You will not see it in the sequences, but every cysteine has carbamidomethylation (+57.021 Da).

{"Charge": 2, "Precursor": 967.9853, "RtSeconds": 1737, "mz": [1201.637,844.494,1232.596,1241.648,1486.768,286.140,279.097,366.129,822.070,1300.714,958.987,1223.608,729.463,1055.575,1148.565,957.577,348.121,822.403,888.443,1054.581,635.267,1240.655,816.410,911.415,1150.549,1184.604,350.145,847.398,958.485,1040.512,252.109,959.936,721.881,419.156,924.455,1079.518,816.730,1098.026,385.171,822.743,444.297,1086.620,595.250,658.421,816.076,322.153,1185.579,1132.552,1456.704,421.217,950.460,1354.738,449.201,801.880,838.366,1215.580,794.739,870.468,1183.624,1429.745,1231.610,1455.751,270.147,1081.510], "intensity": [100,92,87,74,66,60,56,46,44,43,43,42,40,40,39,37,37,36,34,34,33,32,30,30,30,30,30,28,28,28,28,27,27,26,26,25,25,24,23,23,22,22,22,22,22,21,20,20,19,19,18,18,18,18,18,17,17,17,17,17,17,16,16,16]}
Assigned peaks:
ion	m/z
y(4)	444.297
y(6)	658.421
y(7)	729.463
y(8)	844.494
y(9)	957.577
y(10)	1086.620
y(11)	1201.637
y(12)	1300.714
y(13)	1429.745
y(14)	1486.768
b(3)	286.140
b(4)	449.201
b(6)	635.267
y(11)-H2O	1183.624
y(11)-NH3	1184.604
y(15)-H2O++	816.410
prec-H2O++	958.987
Potential peptides:
* VDAYGEVDELN[+0.9840]ATLGLVR, probability 0.50
* VDAYGEVDELN[+0.9840]ATIGLVR, probability 0.50
I/L variants: identical fragment masses.
Observed mass: 1933.956 Da

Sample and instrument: The sample analysed here came from Myxococcus xanthus. Experimental condition: material: cells; treatment: biotin 100 µM and cephalexin 35 µg/ml; time: 4 h; medium: 1% CTT liquid medium; extract: streptavidin enrichment of biotinylated proteins, on-bead tryptic digest. Digestion of the proteins employed trypsin. Tandem mass spectra were obtained on Orbitrap Exploris 480 by means of HCD fragmentation.